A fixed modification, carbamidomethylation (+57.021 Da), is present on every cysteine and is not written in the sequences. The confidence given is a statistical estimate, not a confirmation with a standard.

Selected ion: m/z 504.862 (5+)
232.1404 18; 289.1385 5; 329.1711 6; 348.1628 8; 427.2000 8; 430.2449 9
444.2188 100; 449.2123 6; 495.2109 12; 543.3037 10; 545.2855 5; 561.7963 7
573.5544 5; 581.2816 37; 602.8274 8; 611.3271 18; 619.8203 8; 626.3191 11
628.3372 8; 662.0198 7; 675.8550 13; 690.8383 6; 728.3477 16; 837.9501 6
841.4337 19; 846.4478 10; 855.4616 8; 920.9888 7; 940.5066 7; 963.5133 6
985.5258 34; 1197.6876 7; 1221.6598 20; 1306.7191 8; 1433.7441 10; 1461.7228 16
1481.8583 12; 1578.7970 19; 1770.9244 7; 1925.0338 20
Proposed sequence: TELDHPQHRPNVGVVLFHPDGR (confidence 90%)
Calculated monoisotopic mass: 2519.2782 Da
Intensity explained: 41%
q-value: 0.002
Protein match: RNA pyrophosphohydrolase (rppH, B8H5H3)
Organism: Caulobacter vibrioides
Order taken from the database: T1-H5, P6-V14, P19-D20, G21-R22
Fragment annotation: 232.1404 = y2 | 427.2000 = y4-NH3 | 444.2188 = y4 | 581.2816 = y5 | 728.3477 = y6 | 841.4337 = y7 | 940.5066 = y8 | 1925.0338 = y17

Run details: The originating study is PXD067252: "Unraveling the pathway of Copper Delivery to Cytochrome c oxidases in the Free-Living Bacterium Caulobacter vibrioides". In terms of species, the sample is from Caulobacter vibrioides NA1000. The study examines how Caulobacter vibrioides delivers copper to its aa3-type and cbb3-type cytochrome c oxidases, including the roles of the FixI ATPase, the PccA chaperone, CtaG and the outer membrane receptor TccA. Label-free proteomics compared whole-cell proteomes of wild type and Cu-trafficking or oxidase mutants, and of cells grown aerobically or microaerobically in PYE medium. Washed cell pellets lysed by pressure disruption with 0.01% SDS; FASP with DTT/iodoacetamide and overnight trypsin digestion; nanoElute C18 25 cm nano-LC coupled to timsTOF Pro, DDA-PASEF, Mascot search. Conditions of this sample: strain: NA1000; material: whole cells. The proteins had been digested by trypsin. Recorded on timsTOF Pro.